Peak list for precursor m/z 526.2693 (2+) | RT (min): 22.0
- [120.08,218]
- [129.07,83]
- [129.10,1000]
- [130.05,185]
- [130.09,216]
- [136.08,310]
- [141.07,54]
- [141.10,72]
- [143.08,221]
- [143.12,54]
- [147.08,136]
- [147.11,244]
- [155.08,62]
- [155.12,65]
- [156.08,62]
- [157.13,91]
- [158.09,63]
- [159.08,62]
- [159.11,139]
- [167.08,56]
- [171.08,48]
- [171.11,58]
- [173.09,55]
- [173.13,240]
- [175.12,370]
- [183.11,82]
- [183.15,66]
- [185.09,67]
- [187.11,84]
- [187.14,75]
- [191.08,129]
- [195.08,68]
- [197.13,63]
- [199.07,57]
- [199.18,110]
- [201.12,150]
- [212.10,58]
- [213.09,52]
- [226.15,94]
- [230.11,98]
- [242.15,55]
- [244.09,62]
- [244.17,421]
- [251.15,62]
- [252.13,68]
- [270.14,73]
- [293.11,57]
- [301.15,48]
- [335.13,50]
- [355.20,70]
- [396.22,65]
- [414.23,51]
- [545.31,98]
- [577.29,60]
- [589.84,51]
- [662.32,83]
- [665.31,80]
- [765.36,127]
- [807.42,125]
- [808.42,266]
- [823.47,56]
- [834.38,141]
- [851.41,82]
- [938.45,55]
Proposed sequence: LSSVEYEPK
P(correct): 0.99
Monoisotopic mass: 1050.5233 Da | Precursor mass error: +0.7 ppm | Share of listed intensity explained: 40% | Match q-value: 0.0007 | Organism: Mus musculus | Neutral mass: 1050.524 Da | Cleavage: one end was not made by the enzyme | Residues whose order the peaks leave open: S3-V4, E5-E7
Identified fragments:
y1-H2O 129.10
y1-NH3 130.09
immonium Y 136.08
y1 147.11
a2 173.13
b2-H2O 183.11
b2 201.12
y2-H2O 226.15
y2 244.17
b3-H2O 270.14
y3-H2O 355.20
y5 665.31
y7 851.41
y8 938.45

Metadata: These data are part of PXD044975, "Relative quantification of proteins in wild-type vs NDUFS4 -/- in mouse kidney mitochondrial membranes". The sample under study is from Mus musculus. The sample: material: kidney mitochondrial membranes; genotype: wild type; health: healthy; time: age 4-5 weeks. Enzyme used for proteolysis: trypsin. The fragmentation method was HCD, and the measurements were made on Q Exactive HF.